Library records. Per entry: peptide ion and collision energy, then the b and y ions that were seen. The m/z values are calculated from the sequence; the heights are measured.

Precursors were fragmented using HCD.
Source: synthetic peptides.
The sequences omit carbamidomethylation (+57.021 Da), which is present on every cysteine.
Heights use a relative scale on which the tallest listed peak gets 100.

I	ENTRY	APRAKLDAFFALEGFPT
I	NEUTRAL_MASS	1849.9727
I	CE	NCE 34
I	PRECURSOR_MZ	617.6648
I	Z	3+
mass | relative abundance | assignment
--- | --- | ---
169.097 | 1 | b2
217.118 | 100 | y2
325.198 | 1 | b3
364.187 | 1 | y3
376.724 | 1 | b7++
396.235 | 1 | b4
412.243 | 1 | b8++
485.777 | 4 | b9++
524.330 | 1 | b5
559.311 | 5 | b10++
594.830 | 11 | b11++
651.372 | 4 | b12++
715.893 | 1 | b13++
744.404 | 6 | b14++
752.441 | 3 | b7
817.938 | 1 | b15++
823.478 | 3 | b8
970.547 | 4 | b9
1117.615 | 3 | b10
1188.652 | 3 | b11
1301.736 | 1 | b12
1487.801 | 1 | b14

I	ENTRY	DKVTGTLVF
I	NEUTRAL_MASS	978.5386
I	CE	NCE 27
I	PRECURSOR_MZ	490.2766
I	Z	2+
mass | relative abundance | assignment
--- | --- | ---
166.086 | 92 | y1
244.129 | 4 | b2
265.155 | 21 | y2
301.661 | 1 | b6++
343.198 | 5 | b3
358.203 | 2 | b7++
378.239 | 1 | y3
407.737 | 1 | b8++
501.267 | 2 | b5
602.314 | 21 | b6
637.356 | 1 | y6
715.398 | 100 | b7
736.424 | 1 | y7
814.467 | 45 | b8

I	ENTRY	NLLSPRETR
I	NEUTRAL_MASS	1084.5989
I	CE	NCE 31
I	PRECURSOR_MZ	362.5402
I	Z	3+
mass | relative abundance | assignment
--- | --- | ---
175.119 | 11 | y1
228.134 | 4 | b2
276.167 | 31 | y2
281.159 | 2 | y4++
329.685 | 40 | y5++
373.201 | 100 | y6++
405.209 | 5 | y3
405.727 | 1 | b7++
429.743 | 92 | y7++
456.251 | 1 | b8++
486.285 | 15 | y8++
525.303 | 1 | b5
658.363 | 1 | y5
745.395 | 1 | y6

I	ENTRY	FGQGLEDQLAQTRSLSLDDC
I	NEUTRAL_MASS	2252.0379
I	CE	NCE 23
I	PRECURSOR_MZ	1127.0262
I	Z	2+
mass | relative abundance | assignment
--- | --- | ---
179.048 | 29 | y1
205.097 | 5 | b2
294.075 | 35 | y2
333.156 | 29 | b3
390.177 | 17 | b4
409.102 | 42 | y3
503.261 | 22 | b5
522.186 | 44 | y4
609.218 | 79 | y5
632.304 | 26 | b6
722.303 | 14 | y6
722.863 | 2 | b13++
747.331 | 33 | b7
766.379 | 5 | b14++
809.335 | 19 | y7
822.921 | 11 | b15++
866.437 | 16 | b16++
875.389 | 24 | b8
922.979 | 20 | b17++
932.441 | 3 | y16++
960.952 | 12 | y17++
965.436 | 44 | y8
980.492 | 53 | b18++
988.473 | 44 | b9
1024.981 | 18 | y18++
1038.006 | 63 | b19++
1053.492 | 12 | y19++
1059.510 | 30 | b10
1066.483 | 86 | y9
1187.569 | 27 | b11
1194.542 | 67 | y10
1265.579 | 100 | y11
1288.617 | 9 | b12
1378.663 | 38 | y12
1444.718 | 20 | b13
1506.722 | 27 | y13
1531.750 | 8 | b14
1621.749 | 34 | y14
1644.834 | 47 | b15
1731.866 | 16 | b16
1750.791 | 30 | y15
1844.950 | 7 | b17
1863.875 | 4 | y16
1920.897 | 8 | y17
1959.977 | 1 | b18

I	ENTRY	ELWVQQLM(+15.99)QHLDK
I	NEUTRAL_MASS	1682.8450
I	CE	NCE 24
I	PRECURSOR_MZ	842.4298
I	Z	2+
mass | relative abundance | assignment
--- | --- | ---
147.113 | 9 | y1
243.134 | 12 | b2
262.140 | 29 | y2
375.224 | 19 | y3
429.213 | 69 | b3
512.283 | 22 | y4
528.282 | 27 | b4
578.793 | 10 | y9++
628.327 | 32 | y10++
640.341 | 13 | y5
656.340 | 9 | b5
721.366 | 100 | y11++
769.377 | 5 | b12++
777.909 | 12 | y12++
784.399 | 12 | b6
787.377 | 32 | y6
897.483 | 10 | b7
900.461 | 28 | y7
1028.519 | 43 | y8
1044.518 | 4 | b8
1156.578 | 72 | y9
1172.577 | 5 | b9
1255.646 | 44 | y10
1309.636 | 8 | b10
1422.720 | 11 | b11
1441.726 | 9 | y11
1537.747 | 6 | b12

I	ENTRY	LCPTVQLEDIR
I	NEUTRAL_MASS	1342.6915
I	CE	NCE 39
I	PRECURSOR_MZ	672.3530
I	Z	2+
mass | relative abundance | assignment
--- | --- | ---
175.119 | 83 | y1
274.122 | 14 | b2
288.203 | 100 | y2
403.230 | 9 | y3
532.273 | 5 | y4
645.357 | 14 | y5
773.415 | 15 | y6
872.484 | 24 | y7
973.531 | 18 | y8
1070.584 | 82 | y9